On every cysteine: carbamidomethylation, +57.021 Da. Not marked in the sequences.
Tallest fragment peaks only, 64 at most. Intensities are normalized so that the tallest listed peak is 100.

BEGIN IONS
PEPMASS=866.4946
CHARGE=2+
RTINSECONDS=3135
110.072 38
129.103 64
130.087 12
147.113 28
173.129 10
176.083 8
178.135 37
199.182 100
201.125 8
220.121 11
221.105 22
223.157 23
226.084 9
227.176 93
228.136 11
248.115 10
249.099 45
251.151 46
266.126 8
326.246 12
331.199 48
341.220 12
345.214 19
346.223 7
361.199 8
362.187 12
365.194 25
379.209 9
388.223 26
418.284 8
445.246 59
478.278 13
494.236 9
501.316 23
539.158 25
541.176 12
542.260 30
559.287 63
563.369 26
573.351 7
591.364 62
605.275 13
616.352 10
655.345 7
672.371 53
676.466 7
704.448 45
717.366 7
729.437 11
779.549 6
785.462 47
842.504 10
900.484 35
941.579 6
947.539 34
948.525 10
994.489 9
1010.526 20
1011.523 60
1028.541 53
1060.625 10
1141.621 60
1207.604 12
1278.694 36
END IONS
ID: LIVQHIQDILNGGPSK
Confidence in the match: almost certain
Mods: none | Mass error: +3.9 ppm | Matched intensity: 77% | Backbone bonds with an ion: 13 of 15 | From protein: Uridine-cytidine kinase 2 (UCK2, Q9BZX2) | Location: 220-235 | Order not fixed by the main ion series: P14-S15
Ion assignments:
m/z 199.182: a2
m/z 227.176: b2
m/z 129.103: y1-H2O
m/z 559.287: y6
m/z 591.364: b5
m/z 1141.621: y11
m/z 1011.523: y10-NH3
m/z 445.246: y5
m/z 672.371: y7
m/z 1028.541: y10
m/z 331.199: y3
m/z 785.462: y8
m/z 251.151: int. HI
m/z 704.448: b6
m/z 110.072: imm. H
m/z 1278.694: y12
m/z 900.484: y9
m/z 947.539: b8
m/z 542.260: y6-NH3
m/z 147.113: y1
m/z 563.369: a5
m/z 388.223: y4
m/z 365.194: int. VQH
m/z 223.157: int. HI-CO
m/z 1010.526: y10-H2O
m/z 478.278: int. IVQH
m/z 326.246: b3
m/z 341.220: int. IVQ
m/z 130.087: y1-NH3
m/z 228.136: int. VQ
m/z 1060.625: b9
m/z 494.236: int. HIQD
m/z 379.209: int. QHI
m/z 266.126: int. QH
m/z 573.351: b5-H2O
m/z 655.345: y7-NH3

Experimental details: Sampled organism(s): Homo sapiens. Fragmentation by HCD.